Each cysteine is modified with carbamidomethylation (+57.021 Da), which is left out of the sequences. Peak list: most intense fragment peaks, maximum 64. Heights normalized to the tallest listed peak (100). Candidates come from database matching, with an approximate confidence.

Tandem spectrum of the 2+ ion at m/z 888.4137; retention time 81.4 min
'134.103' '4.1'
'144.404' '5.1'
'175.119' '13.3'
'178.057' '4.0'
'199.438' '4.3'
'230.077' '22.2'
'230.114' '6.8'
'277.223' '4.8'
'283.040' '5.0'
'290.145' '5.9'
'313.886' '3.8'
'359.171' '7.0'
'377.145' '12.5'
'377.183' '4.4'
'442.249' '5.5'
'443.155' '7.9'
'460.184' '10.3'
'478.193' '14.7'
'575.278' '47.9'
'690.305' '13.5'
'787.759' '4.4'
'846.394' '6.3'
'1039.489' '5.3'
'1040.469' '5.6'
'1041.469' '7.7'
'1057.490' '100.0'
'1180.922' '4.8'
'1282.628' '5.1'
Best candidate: DNFTQIPNGVN(deam)GVEDR
Reliability: very strong
Close rivals: none
Modified residues: deamidation on N11; Theoretical neutral mass: 1774.8122 Da; Precursor mass error: +0.4 ppm; Matched intensity: 81%; Bonds covered: 9 of 15; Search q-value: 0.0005; Taxon: Sparus aurata
Fragment ions: y1 = 175.119 | y2 = 290.145 | y5 = 575.278 | y6 = 690.305 | y8 = 846.394 | y10 = 1057.490 | b2 = 230.077 | b3 = 377.145 | b4 = 478.193 | y10-H2O = 1039.489 | y10-NH3 = 1040.469 | b4-H2O = 460.184 | int(TQ) = 230.114 | int(FTQ-H2O) = 359.171 | int(FTQ) = 377.183

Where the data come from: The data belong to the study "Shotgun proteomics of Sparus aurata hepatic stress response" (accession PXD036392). Sample organism: Sparus aurata. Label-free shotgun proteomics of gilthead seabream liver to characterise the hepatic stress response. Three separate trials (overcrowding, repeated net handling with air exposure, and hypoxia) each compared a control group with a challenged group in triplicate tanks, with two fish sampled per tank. Proteolysis was carried out with trypsin. Data were collected on Q Exactive.